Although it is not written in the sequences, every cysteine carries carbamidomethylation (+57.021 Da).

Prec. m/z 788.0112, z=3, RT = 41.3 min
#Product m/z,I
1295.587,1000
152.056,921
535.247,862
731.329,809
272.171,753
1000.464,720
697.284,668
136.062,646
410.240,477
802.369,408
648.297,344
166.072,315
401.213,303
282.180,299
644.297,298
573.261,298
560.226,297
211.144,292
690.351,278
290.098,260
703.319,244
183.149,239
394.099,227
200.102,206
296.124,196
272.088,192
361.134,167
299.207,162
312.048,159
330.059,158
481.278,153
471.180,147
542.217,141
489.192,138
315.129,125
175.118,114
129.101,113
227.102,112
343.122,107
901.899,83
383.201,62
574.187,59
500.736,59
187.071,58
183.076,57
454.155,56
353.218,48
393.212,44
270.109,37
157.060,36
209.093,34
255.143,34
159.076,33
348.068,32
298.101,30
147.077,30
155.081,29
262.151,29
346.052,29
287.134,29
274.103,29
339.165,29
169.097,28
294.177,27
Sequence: SSDAQAPLAQPES(ph)PTASAGDEPR
P(correct): 99%
Mods: phosphorylation on S13
Molecular formula: C93H149N28O42P
Monoisotopic mass: 2361.0122 Da
Intensity explained: 74%
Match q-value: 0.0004
From protein: OTU domain-containing protein 7B (OTUD7B, Q6GQQ9)
Position in protein: 437-459
Protein's organism: Homo sapiens
Peptide ends: one end was not made by the enzyme
Peak assignments: 147.077: a2, 157.060: b2-H2O, 159.076: internal AS, 169.097: internal AP, 175.118: y1, 183.149: internal PL-CO, 187.071: internal DA, 200.102: internal AQ, 209.093: internal PE-H2O, 211.144: internal PL, 227.102: internal PE, 255.143: y2-NH3, 272.088: b3-H2O, 272.171: y2, 274.103: internal SDA, 282.180: internal APL, 287.134: y5 2+, 290.098: b3, 315.129: internal DAQ, 343.122: b4-H2O, 353.218: internal APLA, 361.134: b4, 383.201: y3-H2O, 394.099: internal PES(ph), 401.213: y3, 410.240: internal QAPL, 471.180: b5-H2O, 489.192: b5, 500.736: y10 2+, 535.247: y11-H3PO4 2+, 542.217: b6-H2O, 560.226: b6, 573.261: y5, 644.297: y6, 648.297: y13-H3PO4 2+, 697.284: y13 2+, 731.329: y7, 802.369: y8, 901.899: y17 2+, 1000.464: y10, 1295.587: y13-H3PO4

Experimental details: Sample source (organism): Homo sapiens. Sample conditions: material: cancer cell line. The protease here was trypsin. Tandem mass spectra were obtained on Q Exactive Plus.